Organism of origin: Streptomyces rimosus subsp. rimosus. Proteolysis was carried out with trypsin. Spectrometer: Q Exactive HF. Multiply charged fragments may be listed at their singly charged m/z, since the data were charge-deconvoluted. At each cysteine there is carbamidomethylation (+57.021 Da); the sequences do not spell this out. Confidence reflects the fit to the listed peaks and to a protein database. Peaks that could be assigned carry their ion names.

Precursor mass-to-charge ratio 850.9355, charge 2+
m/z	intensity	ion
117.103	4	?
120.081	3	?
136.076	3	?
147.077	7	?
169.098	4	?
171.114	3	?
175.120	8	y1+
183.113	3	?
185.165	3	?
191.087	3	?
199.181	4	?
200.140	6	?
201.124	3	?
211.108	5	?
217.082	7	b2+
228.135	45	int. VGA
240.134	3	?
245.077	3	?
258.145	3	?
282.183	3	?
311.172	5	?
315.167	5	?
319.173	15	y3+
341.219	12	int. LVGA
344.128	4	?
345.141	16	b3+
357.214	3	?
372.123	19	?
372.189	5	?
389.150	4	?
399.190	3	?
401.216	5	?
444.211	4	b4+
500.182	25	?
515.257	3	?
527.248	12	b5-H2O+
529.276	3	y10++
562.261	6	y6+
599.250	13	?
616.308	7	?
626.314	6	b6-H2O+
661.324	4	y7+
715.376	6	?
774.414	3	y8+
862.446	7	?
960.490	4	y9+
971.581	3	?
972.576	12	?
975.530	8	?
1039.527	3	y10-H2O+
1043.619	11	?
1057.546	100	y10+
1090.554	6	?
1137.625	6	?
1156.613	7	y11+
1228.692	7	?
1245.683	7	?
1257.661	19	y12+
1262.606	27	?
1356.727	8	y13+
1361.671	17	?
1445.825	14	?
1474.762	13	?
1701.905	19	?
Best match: SEQVTVPWLVGADGSR, almost certain, 99%
PTMs: none
Formula: C74H117N21O25
Calculated mass: 1699.8529 Da
Explained intensity: 46%
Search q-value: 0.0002
Precursor neutral mass: 1699.856 Da
Order taken from the database: S1-E2, G11-D13, G14-S15